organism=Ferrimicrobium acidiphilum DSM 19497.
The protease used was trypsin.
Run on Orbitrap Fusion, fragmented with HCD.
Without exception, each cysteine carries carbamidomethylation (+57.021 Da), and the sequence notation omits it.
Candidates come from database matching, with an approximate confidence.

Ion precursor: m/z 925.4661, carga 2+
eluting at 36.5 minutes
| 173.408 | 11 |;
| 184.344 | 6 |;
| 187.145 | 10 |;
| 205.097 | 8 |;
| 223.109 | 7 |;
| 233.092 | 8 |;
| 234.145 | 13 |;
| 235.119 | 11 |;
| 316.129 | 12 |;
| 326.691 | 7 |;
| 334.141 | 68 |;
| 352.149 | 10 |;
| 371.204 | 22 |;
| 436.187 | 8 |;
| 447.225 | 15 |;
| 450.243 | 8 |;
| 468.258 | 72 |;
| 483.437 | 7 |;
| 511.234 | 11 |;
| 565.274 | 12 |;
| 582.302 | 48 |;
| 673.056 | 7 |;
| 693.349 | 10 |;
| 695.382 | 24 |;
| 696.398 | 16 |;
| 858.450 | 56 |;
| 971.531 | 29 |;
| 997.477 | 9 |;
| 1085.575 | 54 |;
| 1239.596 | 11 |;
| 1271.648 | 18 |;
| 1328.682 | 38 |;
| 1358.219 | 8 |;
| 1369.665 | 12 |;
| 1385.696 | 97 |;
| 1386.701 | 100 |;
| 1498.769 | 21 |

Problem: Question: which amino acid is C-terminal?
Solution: That is lysine (K).

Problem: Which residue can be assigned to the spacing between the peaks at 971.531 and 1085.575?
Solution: The distance between the peaks is 114.044, which fits the residue mass of asparagine (N), 114.043.

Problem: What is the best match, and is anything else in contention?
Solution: YSTIGGWNLYINPHSK - 0.99

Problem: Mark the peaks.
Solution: y_12 M+1 at 1386.701; y_12 at 1385.696; y_4 at 468.258; b_3-H2O at 334.141; y_7 at 858.450; y_9 at 1085.575; y_5 at 582.302; y_11 at 1328.682; y_8 at 971.531; y_6 at 695.382; y_3 at 371.204; y_13 at 1498.769; y_10 at 1271.648; b_4-H2O at 447.225; y_2 at 234.145; y_5-NH3 at 565.274; internal-PH at 235.119; b_3 at 352.149; y_12 2+ at 693.349; y_4-H2O at 450.243; b_2-H2O at 233.092; a_2 at 223.109